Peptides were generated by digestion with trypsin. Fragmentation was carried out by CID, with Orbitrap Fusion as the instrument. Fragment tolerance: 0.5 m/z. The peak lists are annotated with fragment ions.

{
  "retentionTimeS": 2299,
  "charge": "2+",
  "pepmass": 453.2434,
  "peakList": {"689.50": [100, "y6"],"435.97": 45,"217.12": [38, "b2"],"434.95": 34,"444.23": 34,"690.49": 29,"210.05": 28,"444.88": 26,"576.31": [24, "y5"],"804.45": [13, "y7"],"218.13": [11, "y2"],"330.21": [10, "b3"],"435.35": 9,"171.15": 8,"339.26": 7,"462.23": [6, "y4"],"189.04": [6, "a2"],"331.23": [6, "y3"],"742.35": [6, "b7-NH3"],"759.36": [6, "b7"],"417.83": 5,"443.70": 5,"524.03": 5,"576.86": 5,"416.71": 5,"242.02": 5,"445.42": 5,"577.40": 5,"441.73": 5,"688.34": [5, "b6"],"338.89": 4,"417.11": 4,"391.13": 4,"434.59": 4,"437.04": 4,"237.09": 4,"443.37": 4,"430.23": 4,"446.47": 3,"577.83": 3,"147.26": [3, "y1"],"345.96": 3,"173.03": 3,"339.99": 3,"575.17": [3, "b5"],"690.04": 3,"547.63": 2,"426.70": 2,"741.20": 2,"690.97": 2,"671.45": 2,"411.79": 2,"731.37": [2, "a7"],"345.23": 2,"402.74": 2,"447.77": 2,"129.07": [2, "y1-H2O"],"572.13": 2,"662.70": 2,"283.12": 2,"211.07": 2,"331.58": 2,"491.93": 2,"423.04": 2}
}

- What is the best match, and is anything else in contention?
  TDLNMLAK [99%]

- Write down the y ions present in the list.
  y1, y2, y3, y4, y5, y6 and y7.

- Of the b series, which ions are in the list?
  b2, b3, b5, b6 and b7.

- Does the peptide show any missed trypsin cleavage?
  There are none.

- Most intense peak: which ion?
  What appears at m/z 689.50 is y6, namely the last 6 residues (LNMLAK), charge 1+.